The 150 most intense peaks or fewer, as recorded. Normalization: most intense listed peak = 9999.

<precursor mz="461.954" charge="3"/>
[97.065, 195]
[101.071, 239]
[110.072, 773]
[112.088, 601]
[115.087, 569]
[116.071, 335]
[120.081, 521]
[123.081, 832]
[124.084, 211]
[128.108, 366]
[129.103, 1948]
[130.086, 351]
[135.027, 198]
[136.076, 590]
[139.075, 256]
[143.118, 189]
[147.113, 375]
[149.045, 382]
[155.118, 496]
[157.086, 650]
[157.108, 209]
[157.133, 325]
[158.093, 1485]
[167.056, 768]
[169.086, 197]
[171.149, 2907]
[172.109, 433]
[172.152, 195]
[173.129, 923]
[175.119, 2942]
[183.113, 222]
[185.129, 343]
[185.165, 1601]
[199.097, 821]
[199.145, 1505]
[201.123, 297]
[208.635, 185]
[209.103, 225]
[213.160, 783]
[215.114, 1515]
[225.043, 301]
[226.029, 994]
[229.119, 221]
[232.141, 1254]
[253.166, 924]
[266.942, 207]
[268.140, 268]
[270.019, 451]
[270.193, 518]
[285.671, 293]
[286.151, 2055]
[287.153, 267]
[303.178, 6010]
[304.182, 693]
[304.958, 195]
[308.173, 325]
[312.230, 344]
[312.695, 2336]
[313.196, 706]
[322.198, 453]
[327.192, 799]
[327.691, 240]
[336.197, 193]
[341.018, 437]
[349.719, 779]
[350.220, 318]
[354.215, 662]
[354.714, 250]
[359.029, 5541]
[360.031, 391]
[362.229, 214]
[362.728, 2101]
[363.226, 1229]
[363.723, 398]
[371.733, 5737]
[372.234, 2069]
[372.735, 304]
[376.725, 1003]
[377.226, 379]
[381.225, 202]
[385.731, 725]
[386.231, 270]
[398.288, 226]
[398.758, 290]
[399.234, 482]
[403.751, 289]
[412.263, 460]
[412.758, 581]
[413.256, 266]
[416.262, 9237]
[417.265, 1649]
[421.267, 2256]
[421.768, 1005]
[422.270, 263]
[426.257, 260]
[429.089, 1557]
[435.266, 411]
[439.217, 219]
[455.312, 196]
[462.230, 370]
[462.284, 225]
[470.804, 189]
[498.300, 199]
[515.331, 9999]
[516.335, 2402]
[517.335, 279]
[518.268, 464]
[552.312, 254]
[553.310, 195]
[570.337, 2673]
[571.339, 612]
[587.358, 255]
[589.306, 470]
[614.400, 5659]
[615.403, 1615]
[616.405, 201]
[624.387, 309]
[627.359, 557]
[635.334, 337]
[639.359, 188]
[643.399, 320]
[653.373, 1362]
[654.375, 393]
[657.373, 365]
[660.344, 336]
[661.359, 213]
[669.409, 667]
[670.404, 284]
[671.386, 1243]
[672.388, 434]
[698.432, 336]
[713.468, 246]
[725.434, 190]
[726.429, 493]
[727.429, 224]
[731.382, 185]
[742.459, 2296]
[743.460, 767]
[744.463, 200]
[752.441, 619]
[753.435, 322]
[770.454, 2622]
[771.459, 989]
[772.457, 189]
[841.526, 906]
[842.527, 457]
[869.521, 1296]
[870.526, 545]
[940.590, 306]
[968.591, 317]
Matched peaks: 112.088 Imm-R-NH3, 157.108 y1-H2O, 157.133 int IA-CO, 158.093 y1-NH3, 171.149 int VV-CO, 172.152 int VV-CO isotope, 173.129 int TV-CO, 175.119 y1, 183.113 int TV-H2O, 185.129 int IA, 185.165 int VI-CO, 199.145 int VV, 201.123 int TV, 208.635 y4^2+, 213.160 int VI, 215.114 y2-NH3, 232.141 y2, 253.166 b2-NH3, 270.193 b2, 285.671 b5^2+, 286.151 y3-NH3, 287.153 y3-NH3 isotope, 303.178 y3, 304.182 y3 isotope, 312.230 int VVI, 327.192 b6-H2O^2+, 327.691 b6-H2O^2+ isotope, 336.197 b6^2+, 376.725 b7-H2O^2+, 377.226 b7-H2O^2+ isotope, 385.731 b7^2+, 386.231 b7^2+ isotope, 398.288 b3, 398.758 y8-H2O^2+, 399.234 y4-NH3, 416.262 y4, 417.265 y4 isotope, 426.257 b8-H2O^2+, 435.266 b8^2+, 455.312 b4, 498.300 y5-NH3, 515.331 y5, 516.335 y5 isotope, 517.335 y5 2nd isotope, 570.337 b5, 571.339 b5 isotope, 614.400 y6, 615.403 y6 isotope, 616.405 y6 2nd isotope, 653.373 b6-H2O, 654.375 b6-H2O isotope, 671.386 b6, 672.388 b6 isotope, 713.468 y7, 742.459 a7, 743.460 a7 isotope, 744.463 a7 2nd isotope, 752.441 b7-H2O, 770.454 b7, 771.459 b7 isotope, 772.457 b7 2nd isotope, 841.526 a8, 842.527 a8 isotope, 869.521 b8, 870.526 b8 isotope, 940.590 a9, 968.591 b9
Proposed peptide: IRKGDTVVVIAGR
How sure: 0.99
Elemental formula: C60H110N20O17
Matched intensity: 61%
Measured neutral mass: 1382.840 Da
Order not fixed by the main ion series: I1-R2

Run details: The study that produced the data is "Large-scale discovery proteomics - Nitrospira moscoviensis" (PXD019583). Species sampled: Nitrospira moscoviensis. Experimental condition: strain: M-1; genome: NZ_CP011801.1; material: cells; medium: NOB mineral salts medium with nitrite; setting: membrane bioreactor, steady state; extract: membrane protein fraction (DDM solubilised). enzyme=trypsin. The spectra were recorded on Q Exactive.